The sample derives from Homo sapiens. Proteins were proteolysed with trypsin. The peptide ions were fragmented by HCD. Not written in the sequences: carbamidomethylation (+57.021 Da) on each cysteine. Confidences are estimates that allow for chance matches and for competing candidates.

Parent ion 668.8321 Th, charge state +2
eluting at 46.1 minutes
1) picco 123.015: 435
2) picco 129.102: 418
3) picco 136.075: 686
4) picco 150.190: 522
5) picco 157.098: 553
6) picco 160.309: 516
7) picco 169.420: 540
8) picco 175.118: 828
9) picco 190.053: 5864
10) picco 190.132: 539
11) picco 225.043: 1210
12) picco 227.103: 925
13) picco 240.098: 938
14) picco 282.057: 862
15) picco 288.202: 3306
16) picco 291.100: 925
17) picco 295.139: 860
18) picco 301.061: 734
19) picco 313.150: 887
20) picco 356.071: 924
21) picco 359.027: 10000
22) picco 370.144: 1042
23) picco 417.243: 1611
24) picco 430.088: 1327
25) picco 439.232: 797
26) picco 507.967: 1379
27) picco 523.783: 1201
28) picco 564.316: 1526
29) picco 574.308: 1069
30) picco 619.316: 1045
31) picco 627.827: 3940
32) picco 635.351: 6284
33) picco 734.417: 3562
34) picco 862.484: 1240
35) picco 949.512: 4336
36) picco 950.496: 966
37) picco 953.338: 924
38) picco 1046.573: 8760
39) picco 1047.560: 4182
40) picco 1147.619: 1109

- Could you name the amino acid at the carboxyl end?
  R, arginine.

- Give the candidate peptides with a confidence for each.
  (ac)-M(ox)TPSQVAFEIR
Confidence: confident, 99%

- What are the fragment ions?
  175.12 -> y_1 +R, 288.20 -> y_2 +I, 417.24 -> y_3 +E, 564.32 -> y_4 +F, 635.35 -> y_5 +A, 734.42 -> y_6 +V, 862.48 -> y_7 +Q, 949.51 -> y_8 +S, 1046.57 -> y_9 +P, 523.78 -> y_9^2, 1147.62 -> y_10 +T, 574.31 -> y_10^2, 190.05 -> b_1 +(ac)-M(ox), 291.10 -> b_2 +T, 227.10 -> b_2-CH4SO, 370.14 -> b_3-H2O, 295.14 -> internal PSQ-H2O, 313.15 -> internal PSQ

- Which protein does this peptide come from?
  Glycerophosphocholine phosphodiesterase GPCPD1 (GPCPD1, Q9NPB8), residues 1 to 11.